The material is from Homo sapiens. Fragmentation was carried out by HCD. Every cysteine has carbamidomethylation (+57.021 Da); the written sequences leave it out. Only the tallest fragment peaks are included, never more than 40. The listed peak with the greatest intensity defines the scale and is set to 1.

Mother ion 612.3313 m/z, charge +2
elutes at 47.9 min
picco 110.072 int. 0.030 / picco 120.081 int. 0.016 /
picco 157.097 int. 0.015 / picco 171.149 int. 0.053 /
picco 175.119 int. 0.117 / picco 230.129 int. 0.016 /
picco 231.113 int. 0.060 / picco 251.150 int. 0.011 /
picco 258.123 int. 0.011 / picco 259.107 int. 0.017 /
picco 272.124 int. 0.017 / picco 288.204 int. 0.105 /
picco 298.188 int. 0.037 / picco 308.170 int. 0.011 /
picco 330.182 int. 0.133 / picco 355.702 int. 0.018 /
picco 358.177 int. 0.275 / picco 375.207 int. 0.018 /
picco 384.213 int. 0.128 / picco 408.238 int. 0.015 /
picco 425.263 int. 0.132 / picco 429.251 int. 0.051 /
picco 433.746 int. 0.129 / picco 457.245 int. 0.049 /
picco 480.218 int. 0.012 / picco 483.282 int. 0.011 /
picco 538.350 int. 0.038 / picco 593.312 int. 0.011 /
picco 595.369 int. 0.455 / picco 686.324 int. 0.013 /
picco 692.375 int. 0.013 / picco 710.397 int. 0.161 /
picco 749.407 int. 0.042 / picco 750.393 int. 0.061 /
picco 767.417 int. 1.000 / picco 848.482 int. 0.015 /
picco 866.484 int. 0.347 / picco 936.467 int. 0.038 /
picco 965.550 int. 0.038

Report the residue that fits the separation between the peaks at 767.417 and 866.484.
The difference is 99.067, which corresponds to valine (V), residue mass 99.068.

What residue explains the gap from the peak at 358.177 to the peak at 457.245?
The gap amounts to 99.068; the matching residue is valine (V) at residue mass 99.068.

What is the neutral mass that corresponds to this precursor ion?
1222.648 Da, which is the difference m/z − 1.00728 multiplied by 2.

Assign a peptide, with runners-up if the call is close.
(pyro)-QFVVGDGLHLR, confident, 99%

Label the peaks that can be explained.
| m/z | ion |
|---|---|
| 110.072 | imm H |
| 120.081 | imm F |
| 157.097 | int. VG |
| 175.119 | y1+ |
| 231.113 | a2+ |
| 251.150 | int. LH |
| 259.107 | b2+ |
| 272.124 | int. VGD |
| 288.204 | y2+ |
| 298.188 | y5++ |
| 308.170 | int. GLH |
| 330.182 | a3+ |
| 355.702 | y6++ |
| 358.177 | b3+ |
| 375.207 | y7-H2O++ |
| 384.213 | y7++ |
| 408.238 | y3-NH3+ |
| 425.263 | y3+ |
| 429.251 | a4+ |
| 433.746 | y8++ |
| 457.245 | b4+ |
| 483.282 | y9++ |
| 538.350 | y4+ |
| 595.369 | y5+ |
| 710.397 | y6+ |
| 749.407 | y7-H2O+ |
| 750.393 | y7-NH3+ |
| 767.417 | y7+ |
| 848.482 | y8-H2O+ |
| 866.484 | y8+ |
| 936.467 | b9+ |
| 965.550 | y9+ |

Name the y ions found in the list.
y1, y2, y3, y4, y5, y6, y7, y8 and y9.

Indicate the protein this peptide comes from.
E3 ubiquitin-protein ligase E3D (UBE3D, Q7Z6J8), residues 72 to 82.

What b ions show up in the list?
b2, b3, b4 and b9.

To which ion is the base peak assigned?
m/z 767.417 is labelled y7+, which refers to the last 7 residues (GDGLHLR), charge 1+.